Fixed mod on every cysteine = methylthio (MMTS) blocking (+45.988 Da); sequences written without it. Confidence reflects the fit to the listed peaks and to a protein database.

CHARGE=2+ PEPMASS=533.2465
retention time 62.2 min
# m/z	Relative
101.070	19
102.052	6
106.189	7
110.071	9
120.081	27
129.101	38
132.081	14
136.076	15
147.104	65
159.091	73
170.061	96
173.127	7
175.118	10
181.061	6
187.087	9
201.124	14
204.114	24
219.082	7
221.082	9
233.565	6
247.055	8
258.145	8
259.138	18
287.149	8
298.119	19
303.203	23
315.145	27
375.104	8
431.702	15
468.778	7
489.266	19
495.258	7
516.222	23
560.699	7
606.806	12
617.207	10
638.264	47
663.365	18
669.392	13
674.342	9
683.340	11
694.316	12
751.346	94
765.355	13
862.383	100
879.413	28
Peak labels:
303.203 → y3 +GVK
489.266 → y5 +AD
638.264 → y6 +C
751.346 → y7 +I
879.413 → y8 +Q
315.145 → b2 +WQ
129.101 → y1-H2O
862.383 → y8-NH3
298.119 → b2-NH3
287.149 → a2
101.070 → imm(Q)
159.091 → imm(W)
What it could be:
1) WQICADGVK (confidence 99%)
Elemental formula: C46H72N12O13S2
Monoisotopic mass: 1064.4783 Da
Precursor error: +0.1 ppm
Matched intensity: 48%
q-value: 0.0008
Protein match: Vitellogenin (EOD39_12989, A0A662YPP2)
Protein positions: 1211-1219
Observed mass: 1064.478 Da

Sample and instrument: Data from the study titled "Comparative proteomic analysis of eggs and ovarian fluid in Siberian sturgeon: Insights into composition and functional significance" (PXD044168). Sampled organism(s): Acipenser baerii. Digested with trypsin. Data acquired on Orbitrap Exploris 480.